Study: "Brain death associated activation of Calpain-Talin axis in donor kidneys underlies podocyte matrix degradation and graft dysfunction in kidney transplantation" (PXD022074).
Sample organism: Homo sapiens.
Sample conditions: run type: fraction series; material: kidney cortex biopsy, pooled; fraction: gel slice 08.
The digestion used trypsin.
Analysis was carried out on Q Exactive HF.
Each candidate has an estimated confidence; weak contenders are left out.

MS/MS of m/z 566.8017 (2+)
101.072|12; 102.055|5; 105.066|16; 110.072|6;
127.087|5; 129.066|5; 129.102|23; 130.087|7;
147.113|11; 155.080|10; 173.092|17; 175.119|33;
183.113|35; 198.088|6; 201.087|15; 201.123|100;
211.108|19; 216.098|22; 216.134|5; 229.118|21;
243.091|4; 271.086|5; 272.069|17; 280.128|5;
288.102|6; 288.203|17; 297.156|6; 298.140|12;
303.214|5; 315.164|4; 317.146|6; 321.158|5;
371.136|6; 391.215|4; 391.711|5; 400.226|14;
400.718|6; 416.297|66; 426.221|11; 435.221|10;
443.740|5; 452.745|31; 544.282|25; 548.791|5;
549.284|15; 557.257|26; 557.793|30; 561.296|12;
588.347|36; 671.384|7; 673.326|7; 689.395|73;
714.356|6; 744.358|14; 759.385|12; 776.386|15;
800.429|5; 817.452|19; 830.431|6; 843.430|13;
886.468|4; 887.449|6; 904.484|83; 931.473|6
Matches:
  EVSQTGDLRK | 0.99
Mods: none; Molecular formula: C46H81N15O18; Calculated monoisotopic mass: 1131.5884 Da; Precursor mass error: +0.4 ppm; Intensity explained: 61%; Protein match: Alpha-aminoadipic semialdehyde synthase, mitochondrial (AASS, Q9UDR5); Residues: 250-259; Species: Homo sapiens
Interpreted peaks: 101.072 = Q immonium | 102.055 = a1 | 129.102 = y1-H2O | 130.087 = y1-NH3 | 147.113 = y1 | 198.088 = int SQ-H2O | 201.123 = a2 | 211.108 = b2-H2O | 216.098 = int SQ | 229.118 = b2 | 297.156 = int VSQ-H2O | 298.140 = b3-H2O | 303.214 = y2 | 315.164 = int VSQ | 317.146 = int SQT | 400.226 = y7-H2O^2 | 400.718 = y7-NH3^2 | 416.297 = y3 | 443.740 = y8-H2O^2 | 452.745 = y8^2 | 557.793 = precursor-H2O^2 | 588.347 = y5 | 671.384 = y6-H2O | 689.395 = y6 | 800.429 = y7-NH3 | 817.452 = y7 | 886.468 = y8-H2O | 904.484 = y8
Probable second peptide in the scan: QC(cam)VAEGSPQR [z=2] - 175.119 = y1 | 544.282 = y5 | 673.326 = y6 | 744.358 = y7 | 843.430 = y8